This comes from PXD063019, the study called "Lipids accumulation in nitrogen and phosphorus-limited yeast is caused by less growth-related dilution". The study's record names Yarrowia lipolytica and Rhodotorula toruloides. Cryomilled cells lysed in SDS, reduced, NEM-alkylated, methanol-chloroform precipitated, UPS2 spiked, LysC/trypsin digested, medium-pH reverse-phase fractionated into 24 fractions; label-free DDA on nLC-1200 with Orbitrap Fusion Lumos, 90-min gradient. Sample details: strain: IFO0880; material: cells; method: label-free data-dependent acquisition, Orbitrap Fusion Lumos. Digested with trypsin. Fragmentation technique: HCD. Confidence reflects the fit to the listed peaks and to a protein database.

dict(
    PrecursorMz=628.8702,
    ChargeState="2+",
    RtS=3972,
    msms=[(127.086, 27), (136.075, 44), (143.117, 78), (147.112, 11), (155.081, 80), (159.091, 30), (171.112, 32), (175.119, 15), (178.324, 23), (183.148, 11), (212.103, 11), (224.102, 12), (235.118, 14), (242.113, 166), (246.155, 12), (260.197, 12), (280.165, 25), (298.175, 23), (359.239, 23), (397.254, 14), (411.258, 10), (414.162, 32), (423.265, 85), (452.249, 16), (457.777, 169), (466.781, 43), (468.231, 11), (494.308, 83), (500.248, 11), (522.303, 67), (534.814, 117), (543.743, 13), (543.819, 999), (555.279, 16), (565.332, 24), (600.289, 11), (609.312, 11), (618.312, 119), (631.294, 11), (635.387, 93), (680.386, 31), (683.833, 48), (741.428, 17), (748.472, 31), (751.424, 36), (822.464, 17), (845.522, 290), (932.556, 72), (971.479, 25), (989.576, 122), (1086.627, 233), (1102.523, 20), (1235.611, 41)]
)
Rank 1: AVPGSPIIYIAR (0.99)
Monoisotopic mass: 1255.7289 Da
Precursor mass error: -2.4 ppm
Neutral mass: 1255.726 Da
Residues whose order the peaks leave open: A1-V2
Interpreted peaks:
mz,ion
175.119,y(1)+
246.155,y(2)+
359.239,y(3)+
522.303,y(4)+
635.387,y(5)+
748.472,y(6)+
845.522,y(7)+
423.265,y(7)++
932.556,y(8)+
466.781,y(8)++
989.576,y(9)+
1086.627,y(10)+
543.819,y(10)++
171.112,b(2)+
457.777,y(8)-H2O++
534.814,y(10)-H2O++
143.117,a(2)+
127.086,PG-CO internal
155.081,PG internal
224.102,PGS-H2O internal
242.113,PGS internal
280.165,SPI-H2O internal
298.175,SPI internal
411.258,SPII internal
452.249,PGSPI internal
565.332,PGSPII internal
136.075,imm Y